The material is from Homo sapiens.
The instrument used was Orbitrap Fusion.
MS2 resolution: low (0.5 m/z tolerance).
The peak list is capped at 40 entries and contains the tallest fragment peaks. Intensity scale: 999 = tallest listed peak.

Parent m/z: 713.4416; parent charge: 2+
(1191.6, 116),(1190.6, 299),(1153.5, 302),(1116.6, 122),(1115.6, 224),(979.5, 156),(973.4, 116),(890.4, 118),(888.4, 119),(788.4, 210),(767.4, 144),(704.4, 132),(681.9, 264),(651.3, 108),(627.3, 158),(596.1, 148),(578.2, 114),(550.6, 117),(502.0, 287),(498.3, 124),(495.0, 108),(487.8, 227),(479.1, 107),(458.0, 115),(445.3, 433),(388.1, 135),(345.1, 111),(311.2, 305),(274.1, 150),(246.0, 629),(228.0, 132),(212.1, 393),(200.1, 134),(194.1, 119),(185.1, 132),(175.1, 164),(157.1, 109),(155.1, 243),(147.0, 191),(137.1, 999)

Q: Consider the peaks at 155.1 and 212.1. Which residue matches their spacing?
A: Observed 57.0, residue mass 57.0, matched to glycine (G).

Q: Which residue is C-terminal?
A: Lysine (K)

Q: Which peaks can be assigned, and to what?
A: y1 at 155.1, y2 at 212.1, y3 at 311.2, y6 at 651.3, y7 at 788.4, y9^2+ at 495.0, y11 at 1190.6, b8^2+ at 445.3, b9^2+ at 502.0, b10 at 1115.6, y1-18 at 137.1, y2-18 at 194.1, precursor-18^2+ at 704.4, b10 M+1 at 1116.6, y11 M+1 at 1191.6

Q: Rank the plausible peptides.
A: K(+8)VTTTVHNIIVGK(+8)
How sure: 0.99

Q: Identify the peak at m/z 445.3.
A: For m/z 445.3, the assignment is b8^2+: the first 8 residues (KVTTTVHN), charge 2+.

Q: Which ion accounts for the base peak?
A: m/z 137.1 is due to y1-18, that is, the last residue (K), charge 1+ after loss of water.